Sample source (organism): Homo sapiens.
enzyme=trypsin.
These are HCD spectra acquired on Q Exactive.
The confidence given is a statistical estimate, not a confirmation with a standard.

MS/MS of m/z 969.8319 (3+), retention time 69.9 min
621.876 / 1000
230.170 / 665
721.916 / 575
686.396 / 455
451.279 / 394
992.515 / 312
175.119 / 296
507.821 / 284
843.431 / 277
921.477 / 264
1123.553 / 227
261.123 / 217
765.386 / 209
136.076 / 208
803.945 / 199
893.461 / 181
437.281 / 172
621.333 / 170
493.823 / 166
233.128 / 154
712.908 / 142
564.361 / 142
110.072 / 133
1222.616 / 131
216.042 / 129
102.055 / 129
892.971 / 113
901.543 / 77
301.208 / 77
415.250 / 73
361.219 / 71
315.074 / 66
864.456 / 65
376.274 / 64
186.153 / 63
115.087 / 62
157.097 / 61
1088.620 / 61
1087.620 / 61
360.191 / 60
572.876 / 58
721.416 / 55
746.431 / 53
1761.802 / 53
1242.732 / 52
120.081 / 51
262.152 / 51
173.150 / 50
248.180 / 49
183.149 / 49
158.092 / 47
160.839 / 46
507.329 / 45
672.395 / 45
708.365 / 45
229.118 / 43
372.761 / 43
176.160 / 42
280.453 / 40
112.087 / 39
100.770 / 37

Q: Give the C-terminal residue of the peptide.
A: Arginine (R).

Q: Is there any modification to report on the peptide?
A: Yes, report a TMT 6/10/11-plex tag on the N-terminus, a TMT 6/10/11-plex tag on K3 and phosphorylation on Y10.

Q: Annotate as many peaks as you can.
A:
| m/z | ion |
|---|---|
| 175.12 | y1 +R |
| 262.15 | y2 +S |
| 361.22 | y3 +V |
| 621.33 | y5 +PY |
| 708.37 | y6 +S |
| 765.39 | y7 +G |
| 864.46 | y8 +V |
| 921.48 | y9 +G |
| 992.52 | y10 +A |
| 1123.55 | y11 +M |
| 1222.62 | y12 +V |
| 301.21 | b1 +(+229.16)-A |
| 415.25 | b2 +N |
| 901.54 | b4 +K(+229.16)E |
| 451.28 | b4^2 |
| 507.82 | b5^2 +I |
| 564.36 | b6^2 +L |
| 1242.73 | b7 +D |
| 621.88 | b7^2 |
| 686.40 | b8^2 +E |
| 721.92 | b9^2 +A |
| 843.43 | b10^2 +Y(+79.97) |
| 892.97 | b11^2 +V |
| 158.09 | y1-NH3 |
| 712.91 | b9-H2O^2 |
| 157.10 | GV internal |
| 229.12 | LD internal |
| 233.13 | PY-CO internal |
| 261.12 | PY internal |
| 315.07 | AY(+79.97) internal |
| 360.19 | PYV internal |
| 102.06 | imm E |
| 112.09 | imm R-NH3 |
| 136.08 | imm Y |
| 216.04 | imm Y(ph) |
| 230.17 | cleaved tag |

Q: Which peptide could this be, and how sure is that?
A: (+229.16)-ANK(+229.16)EILDEAY(+79.97)VMAGVGSPYVSR
P(correct): 0.99

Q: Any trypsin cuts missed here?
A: No cut occurred after K3, so the count is 1.

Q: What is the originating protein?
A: Receptor tyrosine-protein kinase erbB-2 (ERBB2, P04626), residues 763 to 784.

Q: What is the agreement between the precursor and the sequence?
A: The theoretical value, m/z 969.8291, yields a relative error of +2.9 ppm.

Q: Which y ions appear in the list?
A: y1, y2, y3, y5, y6, y7, y8, y9, y10, y11 and y12.